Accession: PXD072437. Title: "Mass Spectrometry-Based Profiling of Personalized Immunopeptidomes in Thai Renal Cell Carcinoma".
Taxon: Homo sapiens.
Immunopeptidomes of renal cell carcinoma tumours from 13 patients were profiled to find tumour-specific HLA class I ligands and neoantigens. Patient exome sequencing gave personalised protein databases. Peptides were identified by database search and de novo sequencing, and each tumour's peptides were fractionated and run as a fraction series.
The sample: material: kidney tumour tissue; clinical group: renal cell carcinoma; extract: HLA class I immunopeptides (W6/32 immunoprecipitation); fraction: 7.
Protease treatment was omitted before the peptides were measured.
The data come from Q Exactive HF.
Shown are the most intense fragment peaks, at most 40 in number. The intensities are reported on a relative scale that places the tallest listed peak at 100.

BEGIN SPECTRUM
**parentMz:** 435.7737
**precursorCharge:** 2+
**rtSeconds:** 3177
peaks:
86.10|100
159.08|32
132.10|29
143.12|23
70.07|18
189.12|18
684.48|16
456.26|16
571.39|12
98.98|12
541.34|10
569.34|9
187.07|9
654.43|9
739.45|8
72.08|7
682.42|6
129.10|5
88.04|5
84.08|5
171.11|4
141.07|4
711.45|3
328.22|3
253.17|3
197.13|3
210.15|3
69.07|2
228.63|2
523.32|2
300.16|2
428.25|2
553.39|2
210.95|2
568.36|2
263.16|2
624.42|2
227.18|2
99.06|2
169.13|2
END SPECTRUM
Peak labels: 86.10 -> imm. L/I, 159.08 -> a(2), 132.10 -> y(1), 189.12 -> y(2), 684.48 -> y(6), 456.26 -> b(4), 571.39 -> y(5), 541.34 -> a(5), 569.34 -> b(5), 187.07 -> b(2), 654.43 -> a(6), 739.45 -> b(7), 682.42 -> b(6), 88.04 -> a(1), 171.11 -> y(2)-18, 711.45 -> a(7), 228.63 -> b(4)^2, 300.16 -> b(3), 227.18 -> internal IL
Top candidate: DAIRILGI
Certainty: confident
PTMs: none; Theoretical neutral mass: 869.5335 Da; Explained intensity: 74%; Backbone bonds with an ion: 6 of 7; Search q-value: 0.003; Protein: Protein PALS2 (PALS2, Q9NZW5); Location: 126-133; Protein's organism: Homo sapiens; Residues the ladder does not order: D1-A2